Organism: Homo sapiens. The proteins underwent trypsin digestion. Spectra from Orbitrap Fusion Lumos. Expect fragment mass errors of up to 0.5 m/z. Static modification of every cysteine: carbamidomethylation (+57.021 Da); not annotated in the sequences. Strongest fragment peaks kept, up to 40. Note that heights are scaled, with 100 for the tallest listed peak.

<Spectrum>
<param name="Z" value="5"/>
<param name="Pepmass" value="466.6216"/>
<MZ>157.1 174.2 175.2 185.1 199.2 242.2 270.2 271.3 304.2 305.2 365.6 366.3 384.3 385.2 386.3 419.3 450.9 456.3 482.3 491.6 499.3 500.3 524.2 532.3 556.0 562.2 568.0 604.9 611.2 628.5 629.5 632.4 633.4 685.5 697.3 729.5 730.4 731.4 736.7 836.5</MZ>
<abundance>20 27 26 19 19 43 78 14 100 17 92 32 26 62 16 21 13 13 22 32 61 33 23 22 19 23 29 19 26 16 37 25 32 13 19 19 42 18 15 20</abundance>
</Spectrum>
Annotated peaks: y2 +ER at 304.2; y3 +N[Deamidated] at 419.3; y4 +L at 532.3; y5 +T at 633.4; y6 +P at 730.4; y9++ +KDH at 556.0; y10++ +F at 629.5; y14+++ at 568.0; b2 +RI at 270.2; b3 +N[Deamidated] at 385.2; b4 +N at 499.3; y1-H2O at 157.1; a2 at 242.2; y12+++ or y8++ at 491.6; y15+++ or b5-NH3 at 611.2; b3 13C at 386.3; y6 13C at 731.4
Likeliest peptide: RIN[Deamidated]NEDNSQFKDHPTLN[Deamidated]ER (possible, 50%); or RINN[Deamidated]EDNSQFKDHPTLN[Deamidated]ER (possible, 45%)
The site of the modification is ambiguous.
Protein's organism: Homo sapiens